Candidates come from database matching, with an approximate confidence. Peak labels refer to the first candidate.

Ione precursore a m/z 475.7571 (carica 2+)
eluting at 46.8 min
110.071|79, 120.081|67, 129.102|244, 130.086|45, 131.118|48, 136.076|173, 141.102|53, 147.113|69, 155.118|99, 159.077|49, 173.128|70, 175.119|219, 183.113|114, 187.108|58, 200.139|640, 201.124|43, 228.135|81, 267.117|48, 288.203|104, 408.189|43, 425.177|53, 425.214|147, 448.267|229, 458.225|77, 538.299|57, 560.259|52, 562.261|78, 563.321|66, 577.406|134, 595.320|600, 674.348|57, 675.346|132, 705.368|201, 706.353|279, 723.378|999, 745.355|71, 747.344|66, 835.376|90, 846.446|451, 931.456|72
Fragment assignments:
- y1 +R, 175.12
- y3 +SY, 425.21
- y4 +I, 538.30
- y5 +G, 595.32
- y6 +Q, 723.38
- b2 +NI, 228.14
- y3-17, 408.19
- y6-18, 705.37
- y6-17, 706.35
- a2, 200.14
- int. IS-28, 173.13
- int. IS-18, 183.11
- int. IS, 201.12
- Y immonium, 136.08
Possible identities:
1. NIQGISYR (confident, 99%)
Elemental formula: C41H67N13O13
Calculated mass: 949.4981 Da
Mass error: +1.6 ppm
Matched intensity: 59%
Order not fixed by the main ion series: N1-I2, S6-Y7

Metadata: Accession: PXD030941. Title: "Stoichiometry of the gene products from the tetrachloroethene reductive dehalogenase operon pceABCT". Protease for the digest: trypsin. The peptides were measured on Orbitrap Exploris 480.